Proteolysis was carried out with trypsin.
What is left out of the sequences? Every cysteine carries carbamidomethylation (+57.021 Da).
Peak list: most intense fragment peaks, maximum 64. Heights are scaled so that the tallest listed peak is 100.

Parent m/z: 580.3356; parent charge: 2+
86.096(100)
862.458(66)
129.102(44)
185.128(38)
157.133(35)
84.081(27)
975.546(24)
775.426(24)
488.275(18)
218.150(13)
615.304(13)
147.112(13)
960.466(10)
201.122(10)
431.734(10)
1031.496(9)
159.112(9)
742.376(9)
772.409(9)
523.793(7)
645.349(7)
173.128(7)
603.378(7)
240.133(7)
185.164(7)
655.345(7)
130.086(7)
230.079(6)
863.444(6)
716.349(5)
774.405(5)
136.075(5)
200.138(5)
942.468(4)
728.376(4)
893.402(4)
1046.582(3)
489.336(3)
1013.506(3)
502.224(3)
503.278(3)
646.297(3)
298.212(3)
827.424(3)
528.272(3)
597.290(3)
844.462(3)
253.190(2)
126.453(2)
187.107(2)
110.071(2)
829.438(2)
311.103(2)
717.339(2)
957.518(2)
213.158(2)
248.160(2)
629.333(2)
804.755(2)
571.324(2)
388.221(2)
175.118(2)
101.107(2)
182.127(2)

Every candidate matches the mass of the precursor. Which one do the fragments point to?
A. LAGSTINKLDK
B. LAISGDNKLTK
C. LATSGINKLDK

Option B: LAISGDNKLTK. The b and y ion matches total 6 for A, 14 for B and 6 for C.

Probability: 99%
Labelled peaks:
147.112  y1
248.160  y2
489.336  y4
603.378  y5
775.426  y7
388.221  y7^2
862.458  y8
431.734  y8^2
975.546  y9
488.275  y9^2
1046.582  y10
523.793  y10^2
185.128  b2
298.212  b3
129.102  y1-H2O
130.086  y1-NH3
157.133  a2
571.324  precursor-H2O^2
173.128  internal IS-CO
201.122  internal IS
84.081  imm K-NH3
86.096  imm L/I
101.107  imm K